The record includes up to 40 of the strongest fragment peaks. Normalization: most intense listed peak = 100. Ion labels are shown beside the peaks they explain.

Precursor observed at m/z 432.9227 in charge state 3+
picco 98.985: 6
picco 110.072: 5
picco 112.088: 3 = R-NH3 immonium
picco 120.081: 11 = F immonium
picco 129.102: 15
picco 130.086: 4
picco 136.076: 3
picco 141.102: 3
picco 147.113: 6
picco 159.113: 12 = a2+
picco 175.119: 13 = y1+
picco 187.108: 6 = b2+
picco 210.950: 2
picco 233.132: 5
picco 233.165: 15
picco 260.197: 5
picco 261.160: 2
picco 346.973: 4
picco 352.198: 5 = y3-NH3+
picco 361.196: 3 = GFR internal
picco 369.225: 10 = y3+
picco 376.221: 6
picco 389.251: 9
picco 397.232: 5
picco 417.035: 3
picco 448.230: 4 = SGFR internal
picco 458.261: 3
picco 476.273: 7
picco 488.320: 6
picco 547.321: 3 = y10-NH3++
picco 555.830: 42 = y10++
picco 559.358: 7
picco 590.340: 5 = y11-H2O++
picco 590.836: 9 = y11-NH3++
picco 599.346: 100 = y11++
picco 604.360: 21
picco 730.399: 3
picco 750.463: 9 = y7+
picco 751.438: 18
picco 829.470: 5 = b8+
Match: VSGFRPGKVPPR
Confidence in the match: 99%
Modified residues: none | Mass error: +0.0 ppm | Backbone bonds with an ion: 6 of 11 | From protein: Trigger factor (tig, Q0RPH4) | Precursor neutral mass: 1295.746 Da | Stretches of unproven order: G3-R5, P6-K8

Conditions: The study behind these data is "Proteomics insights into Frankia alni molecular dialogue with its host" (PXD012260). This sample is of Frankia alni ACN14a origin. Recorded for this sample: strain: ACN14a. Protein cleavage by trypsin. Spectra from Q Exactive.